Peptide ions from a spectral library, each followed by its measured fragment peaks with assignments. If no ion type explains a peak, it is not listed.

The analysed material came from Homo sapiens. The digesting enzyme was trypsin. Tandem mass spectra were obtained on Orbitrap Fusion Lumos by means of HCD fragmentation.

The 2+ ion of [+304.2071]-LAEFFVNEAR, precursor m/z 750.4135
120.081 51 immonium F
175.119 64 y1
246.156 100 y2
305.215 37 cleaved tag
390.304 30 a1
418.299 57 b1
618.379 61 b3
765.448 66 b4
882.447 71 y7
912.516 65 b5
1011.489 27 y8
1011.584 31 b6
1082.526 92 y9
Estimated probability: 0.99